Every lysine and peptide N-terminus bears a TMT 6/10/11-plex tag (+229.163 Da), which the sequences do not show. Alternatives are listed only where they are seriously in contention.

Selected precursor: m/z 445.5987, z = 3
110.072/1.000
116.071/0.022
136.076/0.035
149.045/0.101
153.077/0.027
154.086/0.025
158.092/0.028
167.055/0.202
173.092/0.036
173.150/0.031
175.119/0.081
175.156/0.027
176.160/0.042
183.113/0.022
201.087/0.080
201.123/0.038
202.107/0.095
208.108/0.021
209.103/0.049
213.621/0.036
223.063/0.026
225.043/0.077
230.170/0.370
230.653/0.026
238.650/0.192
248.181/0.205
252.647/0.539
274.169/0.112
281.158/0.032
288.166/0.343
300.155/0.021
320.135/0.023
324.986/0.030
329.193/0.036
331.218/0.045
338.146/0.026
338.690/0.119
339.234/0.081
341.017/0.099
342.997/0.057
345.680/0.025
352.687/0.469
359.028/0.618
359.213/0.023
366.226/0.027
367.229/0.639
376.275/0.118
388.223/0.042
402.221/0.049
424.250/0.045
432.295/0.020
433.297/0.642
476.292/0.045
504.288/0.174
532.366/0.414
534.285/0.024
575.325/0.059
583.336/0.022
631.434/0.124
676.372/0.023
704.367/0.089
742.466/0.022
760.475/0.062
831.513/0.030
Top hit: HHAEVVGK
Probability: 99%
Mods: only the fixed ones
Monoisotopic mass: 1333.7872 Da
Error: -9.7 ppm
Neutral mass: 1333.774 Da
Matched peaks:
110.072/1.000 (imm H)
116.071/0.022 (?)
136.076/0.035 (?)
149.045/0.101 (?)
153.077/0.027 (?)
154.086/0.025 (?)
158.092/0.028 (?)
167.055/0.202 (?)
173.092/0.036 (internal AE-CO)
173.150/0.031 (?)
175.119/0.081 (?)
175.156/0.027 (?)
176.160/0.042 (?)
183.113/0.022 (?)
201.087/0.080 (internal AE)
201.123/0.038 (?)
202.107/0.095 (?)
208.108/0.021 (?)
209.103/0.049 (internal HA)
213.621/0.036 (?)
223.063/0.026 (?)
225.043/0.077 (?)
230.170/0.370 (tag ion)
230.653/0.026 (?)
238.650/0.192 (?)
248.181/0.205 (?)
252.647/0.539 (b2(2+))
274.169/0.112 (?)
281.158/0.032 (?)
288.166/0.343 (b3(2+))
300.155/0.021 (internal AEV)
320.135/0.023 (internal HAE-H2O)
324.986/0.030 (?)
329.193/0.036 (?)
331.218/0.045 (?)
338.146/0.026 (internal HAE)
338.690/0.119 (?)
339.234/0.081 (a1)
341.017/0.099 (?)
342.997/0.057 (?)
345.680/0.025 (?)
352.687/0.469 (b4(2+))
359.028/0.618 (?)
359.213/0.023 (?)
366.226/0.027 (?)
367.229/0.639 (b1)
376.275/0.118 (y1)
388.223/0.042 (?)
402.221/0.049 (b5(2+))
424.250/0.045 (?)
432.295/0.020 (?)
433.297/0.642 (y2)
476.292/0.045 (a2)
504.288/0.174 (b2)
532.366/0.414 (y3)
534.285/0.024 (?)
575.325/0.059 (b3)
583.336/0.022 (?)
631.434/0.124 (y4)
676.372/0.023 (a4)
704.367/0.089 (b4)
742.466/0.022 (y5-H2O)
760.475/0.062 (y5)
831.513/0.030 (y6)

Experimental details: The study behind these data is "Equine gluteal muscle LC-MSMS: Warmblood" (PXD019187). Sample species: Equus caballus. The sample: strain: Warmblood; material: gluteus medius muscle; mixed groups: myofibrillar myopathy and control horses in one TMT10 set; extract: RIPA buffer protein extract, tryptic peptides. The protein sample was treated with trypsin for digestion. Instrument for these spectra: Q Exactive HF.